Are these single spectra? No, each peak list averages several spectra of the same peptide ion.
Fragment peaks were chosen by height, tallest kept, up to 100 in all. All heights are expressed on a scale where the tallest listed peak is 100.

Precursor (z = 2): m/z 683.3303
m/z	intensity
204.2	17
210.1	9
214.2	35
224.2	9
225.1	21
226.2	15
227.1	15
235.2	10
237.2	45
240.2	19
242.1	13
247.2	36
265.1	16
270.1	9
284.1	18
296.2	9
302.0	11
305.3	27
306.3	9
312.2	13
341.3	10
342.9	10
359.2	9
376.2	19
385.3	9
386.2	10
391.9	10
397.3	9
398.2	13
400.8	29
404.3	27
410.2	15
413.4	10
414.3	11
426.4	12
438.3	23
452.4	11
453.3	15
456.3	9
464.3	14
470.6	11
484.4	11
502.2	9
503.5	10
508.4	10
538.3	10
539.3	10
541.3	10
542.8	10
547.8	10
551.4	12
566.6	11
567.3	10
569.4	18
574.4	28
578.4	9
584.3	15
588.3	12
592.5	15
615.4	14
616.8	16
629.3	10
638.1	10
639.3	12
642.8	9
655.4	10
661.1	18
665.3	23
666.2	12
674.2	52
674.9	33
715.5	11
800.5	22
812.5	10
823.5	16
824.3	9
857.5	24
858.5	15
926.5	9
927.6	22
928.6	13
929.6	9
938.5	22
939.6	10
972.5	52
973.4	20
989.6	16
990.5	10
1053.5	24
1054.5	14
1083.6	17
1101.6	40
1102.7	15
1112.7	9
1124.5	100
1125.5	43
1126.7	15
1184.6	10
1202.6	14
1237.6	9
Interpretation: YTEN(+0.98)GPEGLVTGK (0.99)
Modifications: deamidation on N4; Bonds covered: 9 of 12; Organism: Escherichia coli; Order taken from the database: P6-E7, G8-L9, G12-K13
What each peak is: 204.2 is y2 | 305.3 is y3 | 404.3 is y4 | 574.4 is y6 | 800.5 is y8 | 400.8 is y8++ | 857.5 is y9 | 972.5 is y10 | 1101.6 is y11 | 551.4 is y11++ | 1202.6 is y12 | 265.1 is b2 | 1083.6 is y11-H2O | 1184.6 is y12-H2O | 247.2 is b2-H2O | 376.2 is b3-H2O | 237.2 is a2 | 538.3 is a5 | 674.2 is prec-H2O++ | 858.5 is y9 iso1 | 973.4 is y10 iso1 | 1102.7 is y11 iso1

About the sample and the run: Source organism: Escherichia coli. Fragmentation mode: HCD. Fragment m/z values are accurate only to about 0.5.